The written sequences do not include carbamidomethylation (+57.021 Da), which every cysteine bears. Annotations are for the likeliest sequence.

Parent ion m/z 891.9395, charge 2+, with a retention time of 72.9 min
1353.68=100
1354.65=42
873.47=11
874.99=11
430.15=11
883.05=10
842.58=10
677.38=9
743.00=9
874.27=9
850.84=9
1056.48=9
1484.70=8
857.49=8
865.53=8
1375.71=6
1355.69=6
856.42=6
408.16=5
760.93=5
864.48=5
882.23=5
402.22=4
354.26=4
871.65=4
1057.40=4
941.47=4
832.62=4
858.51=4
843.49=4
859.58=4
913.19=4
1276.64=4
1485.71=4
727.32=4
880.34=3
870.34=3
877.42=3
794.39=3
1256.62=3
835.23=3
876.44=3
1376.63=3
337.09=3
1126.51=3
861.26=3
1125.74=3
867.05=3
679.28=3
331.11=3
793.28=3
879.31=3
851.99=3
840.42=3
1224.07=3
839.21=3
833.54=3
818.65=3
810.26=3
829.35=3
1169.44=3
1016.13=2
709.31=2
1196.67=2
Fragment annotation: 408.16 y3, 679.28 y6, 794.39 y7, 941.47 y8, 1056.48 y9, 1169.44 y10, 1256.62 y11, 1353.68 y12, 677.38 y12²⁺, 1484.70 y13, 743.00 y13²⁺, 430.15 b5, 727.32 b8, 1276.64 b13, 1375.71 b14, 709.31 b8-H2O, 402.22 a5, 842.58 y16²⁺ or b9, 883.05 parent-H2O²⁺, 1057.40 y9 13C, 1354.65 y12 13C, 1376.63 b14 13C, 1485.71 y13 13C
Sequence: VGAAMPSLDFDTAVFNK
Assignment confidence: almost certain
PTMs: none
Elemental formula: C80H123N19O25S
Monoisotopic mass: 1781.8658 Da
Explained intensity: 60%
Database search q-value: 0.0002
Neutral mass: 1781.864 Da

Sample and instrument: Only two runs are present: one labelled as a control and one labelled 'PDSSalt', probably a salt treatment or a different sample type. The peptides result from digestion with trypsin. Ion dissociation was performed by CID. Fragment tolerance: 0.5 m/z.